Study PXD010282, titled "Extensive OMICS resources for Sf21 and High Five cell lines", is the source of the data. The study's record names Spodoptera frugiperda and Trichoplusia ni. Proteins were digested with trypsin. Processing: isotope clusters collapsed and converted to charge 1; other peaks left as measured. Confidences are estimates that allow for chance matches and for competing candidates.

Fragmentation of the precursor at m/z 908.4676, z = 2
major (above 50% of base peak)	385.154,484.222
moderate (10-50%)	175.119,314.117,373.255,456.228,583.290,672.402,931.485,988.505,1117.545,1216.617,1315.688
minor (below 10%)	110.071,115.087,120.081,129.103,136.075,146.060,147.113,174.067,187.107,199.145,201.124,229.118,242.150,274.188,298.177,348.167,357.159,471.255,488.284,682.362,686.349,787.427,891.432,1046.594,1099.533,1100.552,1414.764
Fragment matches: {"y1+ +R": 175.12, "y2+ +V": 274.19, "y3+ +V": 373.26, "y4+ +D": 488.28, "y6+ +AL": 672.40, "y7+ +D": 787.43, "y9+ +GS": 931.49, "y10+ +G": 988.51, "y11+ +E": 1117.55, "y12+ +V": 1216.62, "y13+ +V": 1315.69, "y14+ +V": 1414.76, "y4-NH3+": 471.26, "y11-H2O+": 1099.53, "internal-VV": 199.15, "internal-VE-CO": 201.12, "internal-VE": 229.12, "internal-VAA": 242.15}
Proposed peptide: C(+57.02)VAAVVVEGGSDALDVVR
Confidence in the match: 99%
Molecular formula: C76H130N22O27S
Calculated mass: 1814.9196 Da
Precursor error: +0.5 ppm
Cleavages seen: 12 of 17
Protein's organism: Spodoptera frugiperda
Neutral mass: 1814.921 Da